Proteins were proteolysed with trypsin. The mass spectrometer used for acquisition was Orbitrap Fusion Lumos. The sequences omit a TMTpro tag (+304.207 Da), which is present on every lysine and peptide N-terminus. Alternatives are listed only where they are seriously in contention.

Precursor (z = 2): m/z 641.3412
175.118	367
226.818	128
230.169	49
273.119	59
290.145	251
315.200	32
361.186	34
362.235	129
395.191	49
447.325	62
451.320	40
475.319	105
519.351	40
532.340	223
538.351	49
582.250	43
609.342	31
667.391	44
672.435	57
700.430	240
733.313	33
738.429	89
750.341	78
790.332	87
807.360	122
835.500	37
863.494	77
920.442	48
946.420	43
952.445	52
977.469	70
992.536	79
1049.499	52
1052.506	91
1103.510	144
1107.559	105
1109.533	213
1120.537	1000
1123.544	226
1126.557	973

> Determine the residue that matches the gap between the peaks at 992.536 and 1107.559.
Subtraction gives 115.023, which matches the residue mass of aspartate (D) (115.027).

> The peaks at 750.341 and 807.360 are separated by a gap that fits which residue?
The gap comes to 57.019. The residue that fits is glycine (G), residue mass 57.021.

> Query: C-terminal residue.
Arginine (R).

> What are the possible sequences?
GIGPAYEDR
ID confidence: 0.99

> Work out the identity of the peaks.
y1 +R at 175.118 | y2 +D at 290.145 | y4 +YE at 582.250 | y6 +PA at 750.341 | y7 +G at 807.360 | y8 +I at 920.442 | b1 +G at 362.235 | b2 +I at 475.319 | b3 +G at 532.340 | b5 +PA at 700.430 | b6 +Y at 863.494 | b7 +E at 992.536 | b8 +D at 1107.559 | y2-NH3 at 273.119 | y6-NH3 at 733.313 | y7-NH3 at 790.332 | a2 at 447.325 | a5 at 672.435 | a6 at 835.500

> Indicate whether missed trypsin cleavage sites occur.
Missed cleavages: none.

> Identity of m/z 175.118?
m/z 175.118 is due to y1, that is, the last residue (R), charge 1+.

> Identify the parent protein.
Adenylosuccinate synthetase (purA, Q6MN06), residues 133 to 141.

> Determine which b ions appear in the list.
b1, b2, b3, b5, b6, b7 and b8.